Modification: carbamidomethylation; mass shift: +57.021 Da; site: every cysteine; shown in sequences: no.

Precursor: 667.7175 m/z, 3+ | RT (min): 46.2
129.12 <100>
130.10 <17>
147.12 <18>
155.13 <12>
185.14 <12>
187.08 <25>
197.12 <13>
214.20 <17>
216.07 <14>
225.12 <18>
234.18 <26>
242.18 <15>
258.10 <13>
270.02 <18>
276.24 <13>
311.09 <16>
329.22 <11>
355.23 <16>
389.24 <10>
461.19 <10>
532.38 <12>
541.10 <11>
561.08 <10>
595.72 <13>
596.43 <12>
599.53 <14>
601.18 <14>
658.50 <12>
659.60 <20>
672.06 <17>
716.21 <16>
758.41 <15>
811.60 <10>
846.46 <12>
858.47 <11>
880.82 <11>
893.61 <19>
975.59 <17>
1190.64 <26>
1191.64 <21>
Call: KIEQALKPGDYVVVQVSK (0.99)
PTMs: none
Formula: C91H153N23O27
Calculated mass: 2000.1306 Da
Precursor mass error: +0.0 ppm
Explained intensity: 50%
Organism: Mycolicibacterium smegmatis
Order not shown by the fragments: K1-I2, E3-K7, P8-D10, Q15-V16
Peak identities: 129.12 y1-H2O, 147.12 y1, 214.20 a2, 216.07 y2-H2O, 225.12 b2-NH3, 234.18 y2, 242.18 b2, 461.19 y4, 541.10 b10++, 595.72 y11++, 672.06 b12++, 758.41 y7, 811.60 b7, 880.82 y16++, 1190.64 y11, 1191.64 y11 isotope

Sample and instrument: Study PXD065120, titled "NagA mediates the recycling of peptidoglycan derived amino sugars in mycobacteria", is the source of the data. The sample was obtained from Mycolicibacterium smegmatis. The sample: material: whole cells; medium: Middlebrook 7H9; time: mid-exponential phase (OD600 0.8); genotype: wild type. The peptides come from proteins digested with trypsin. Tandem mass spectra were obtained on Orbitrap Fusion. Fragment tolerance: 0.5 m/z.